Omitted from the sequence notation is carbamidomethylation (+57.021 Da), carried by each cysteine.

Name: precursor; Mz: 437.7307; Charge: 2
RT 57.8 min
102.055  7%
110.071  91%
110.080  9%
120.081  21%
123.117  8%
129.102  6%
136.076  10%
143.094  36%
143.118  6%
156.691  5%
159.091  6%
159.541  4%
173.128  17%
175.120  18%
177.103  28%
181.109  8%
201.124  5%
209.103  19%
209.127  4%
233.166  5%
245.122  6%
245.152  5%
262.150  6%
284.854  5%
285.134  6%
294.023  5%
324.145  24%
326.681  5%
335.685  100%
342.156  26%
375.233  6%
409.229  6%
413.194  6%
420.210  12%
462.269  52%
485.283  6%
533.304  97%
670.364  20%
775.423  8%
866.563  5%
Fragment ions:
- 175.120: y1
- 262.150: y2
- 375.233: y3
- 462.269: y4
- 533.304: y5
- 670.364: y6
- 335.685: y6²⁺
- 342.156: b3
- 413.194: b4
- 245.122: y2-NH3
- 326.681: y6-H2O²⁺
- 324.145: b3-H2O
- 177.103: a2
- 173.128: SI-CO internal
- 181.109: HA-CO internal
- 201.124: SI internal
- 209.103: HA internal
- 285.134: FH internal
- 110.071: imm(H)
- 120.081: imm(F)
Leading candidate: GFHASISR [0.99]
Chemical formula: C38H59N13O11
Theoretical neutral mass: 873.4457 Da
Mass error: +1.3 ppm
Intensity explained: 78%
Backbone bonds with an ion: 6 of 7
Measured neutral mass: 873.447 Da
Cleavage: one end was not made by the enzyme

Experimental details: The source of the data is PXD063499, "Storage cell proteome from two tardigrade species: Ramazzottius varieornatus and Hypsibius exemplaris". The study's record names Ramazzottius varieornatus and Hypsibius exemplaris. Proteolysis: trypsin. The measurements used Orbitrap Exploris 480 as the mass spectrometer and HCD for fragmentation.